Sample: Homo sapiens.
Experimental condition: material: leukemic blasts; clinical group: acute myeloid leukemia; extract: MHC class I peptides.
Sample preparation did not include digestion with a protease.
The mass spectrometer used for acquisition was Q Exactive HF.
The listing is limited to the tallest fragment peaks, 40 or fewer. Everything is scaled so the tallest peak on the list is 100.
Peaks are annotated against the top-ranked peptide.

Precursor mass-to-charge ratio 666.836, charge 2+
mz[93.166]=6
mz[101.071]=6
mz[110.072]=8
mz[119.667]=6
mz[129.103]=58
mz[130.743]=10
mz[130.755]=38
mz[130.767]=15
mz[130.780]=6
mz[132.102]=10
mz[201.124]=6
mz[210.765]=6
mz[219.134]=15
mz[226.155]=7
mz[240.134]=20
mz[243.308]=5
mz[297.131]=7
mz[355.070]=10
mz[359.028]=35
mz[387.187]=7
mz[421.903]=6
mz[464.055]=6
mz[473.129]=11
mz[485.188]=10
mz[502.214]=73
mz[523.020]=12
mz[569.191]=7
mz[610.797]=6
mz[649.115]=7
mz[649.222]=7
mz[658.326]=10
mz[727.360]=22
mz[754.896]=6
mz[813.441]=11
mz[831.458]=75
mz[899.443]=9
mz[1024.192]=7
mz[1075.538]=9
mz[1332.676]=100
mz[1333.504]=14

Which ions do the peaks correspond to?
y1+ at 132.102 | y2+ at 219.134 | y8+ at 831.458 | b3+ at 387.187 | b4+ at 502.214 | b6+ at 727.360 | b8+ at 899.443 | y2-H2O+ at 201.124 | y8-H2O+ at 813.441 | b2-H2O+ at 240.134 | b4-NH3+ at 485.188 | prec-NH3++ at 658.326 | int PK at 226.155 | Q immonium at 101.071

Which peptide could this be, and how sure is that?
KEEDPKTASQSL
Chance of being right: 0.99